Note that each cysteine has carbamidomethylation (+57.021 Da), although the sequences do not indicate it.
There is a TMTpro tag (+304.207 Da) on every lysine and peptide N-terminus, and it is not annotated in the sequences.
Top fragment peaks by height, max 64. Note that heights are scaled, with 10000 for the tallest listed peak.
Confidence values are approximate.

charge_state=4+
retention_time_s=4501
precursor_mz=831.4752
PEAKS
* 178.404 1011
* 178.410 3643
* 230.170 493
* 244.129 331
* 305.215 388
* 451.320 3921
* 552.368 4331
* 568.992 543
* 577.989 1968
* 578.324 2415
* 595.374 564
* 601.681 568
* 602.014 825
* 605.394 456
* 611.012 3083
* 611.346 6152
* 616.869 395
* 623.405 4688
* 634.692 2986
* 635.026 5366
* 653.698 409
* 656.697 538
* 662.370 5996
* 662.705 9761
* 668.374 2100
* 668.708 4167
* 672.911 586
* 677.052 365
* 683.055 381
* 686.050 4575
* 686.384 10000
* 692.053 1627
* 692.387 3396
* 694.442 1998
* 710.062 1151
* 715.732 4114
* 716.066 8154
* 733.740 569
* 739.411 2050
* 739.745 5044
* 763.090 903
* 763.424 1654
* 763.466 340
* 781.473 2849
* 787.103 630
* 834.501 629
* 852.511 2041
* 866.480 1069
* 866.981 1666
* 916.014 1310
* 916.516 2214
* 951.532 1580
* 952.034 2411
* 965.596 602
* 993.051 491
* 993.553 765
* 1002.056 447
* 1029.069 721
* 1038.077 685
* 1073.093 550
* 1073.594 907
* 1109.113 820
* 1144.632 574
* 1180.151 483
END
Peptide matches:
* KVEHEISEGNVATAAAAALASAATK | confident, 99%
Molecular formula: C126[13C]21H247N33[15N]6O46 | Precursor error: +0.1 ppm | Explained intensity: 68% | Bond coverage: 16 of 24 | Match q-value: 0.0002
Explained peaks: int(ATA) (244.129), intact tag (305.215), y1 (451.320), y2 (552.368), b10(3+) (577.989), b10(3+) iso1 (578.324), y3-H2O (605.394), b11(3+) (611.012), b11(3+) iso1 (611.346), y3 (623.405), b12(3+) (634.692), b12(3+) iso1 (635.026), b13(3+) (668.374), b13(3+) iso1 (668.708), b6(2+) (672.911), b14(3+) (692.053), b14(3+) iso1 (692.387), y4 (694.442), b15(3+) (715.732), b15(3+) iso1 (716.066), b16(3+) (739.411), b16(3+) iso1 (739.745), b17(3+) (763.090), b17(3+) iso1 (763.424), y5-H2O (763.466), y5 (781.473), y6-H2O (834.501), y6 (852.511), b10(2+) (866.480), b10(2+) iso1 (866.981), b11(2+) (916.014), b11(2+) iso1 (916.516), b12(2+) (951.532), b12(2+) iso1 (952.034), y7 (965.596), b13-H2O(2+) (993.051), b13-NH3(2+) (993.553), b13(2+) (1002.056), b14-NH3(2+) (1029.069), y20-NH3(2+) (1038.077), b15(2+) (1073.093), b15(2+) iso1 (1073.594)

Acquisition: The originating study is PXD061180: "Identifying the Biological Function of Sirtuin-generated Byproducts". Sample organism: Homo sapiens. The sample: strain: HCT116; material: cell lysate; extract: soluble fraction after 48-58 °C heat gradient; multiplexed treatments: water control, O-acetyl-ADP-ribose, ADP-ribose, nicotinamide, NAD, AMP (1 mM each). Enzyme: trypsin. Instrument: Orbitrap Fusion Lumos, HCD.